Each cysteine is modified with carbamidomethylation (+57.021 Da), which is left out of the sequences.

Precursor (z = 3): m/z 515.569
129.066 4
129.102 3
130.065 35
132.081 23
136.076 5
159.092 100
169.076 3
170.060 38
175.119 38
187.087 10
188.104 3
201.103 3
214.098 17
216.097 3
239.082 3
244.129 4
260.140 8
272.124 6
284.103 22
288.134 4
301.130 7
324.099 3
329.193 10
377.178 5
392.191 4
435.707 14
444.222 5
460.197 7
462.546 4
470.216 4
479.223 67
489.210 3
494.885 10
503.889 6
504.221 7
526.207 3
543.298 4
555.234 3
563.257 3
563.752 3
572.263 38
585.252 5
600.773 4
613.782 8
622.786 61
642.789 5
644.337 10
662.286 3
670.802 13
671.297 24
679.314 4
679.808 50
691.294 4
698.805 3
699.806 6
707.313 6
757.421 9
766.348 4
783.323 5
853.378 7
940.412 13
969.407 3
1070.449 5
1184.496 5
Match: WNTWSSSYRSDR (99%)
Elemental formula: C67H93N21O22
Theoretical neutral mass: 1543.6804 Da
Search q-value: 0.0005
Taxon: Homo sapiens
Residues whose order the peaks leave open: S7-R9, S10-D11
Ion assignments:
y_1 175.12
y_3 377.18
y_6++ 392.19
y_7++ 435.71
y_8++ 479.22
y_9++ 572.26
y_10++ 622.79
y_11++ 679.81
b_2 301.13
y_5-NH3 679.31
y_6-NH3 766.35
y_7-NH3 853.38
y_8-NH3 940.41
y_8-H2O++ 470.22
y_9-H2O++ 563.26
y_9-NH3++ 563.75
y_10-H2O++ 613.78
y_11-H2O++ 670.80
y_11-NH3++ 671.30
b_2-NH3 284.10
int. NT-CO 188.10
int. NT 216.10
int. TW-CO 260.14
int. TW 288.13
int. NTWS 489.21
imm Y 136.08
imm W 159.09

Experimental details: The sample derives from Homo sapiens. Digestion enzyme: trypsin. Spectra were recorded on Q Exactive using HCD fragmentation.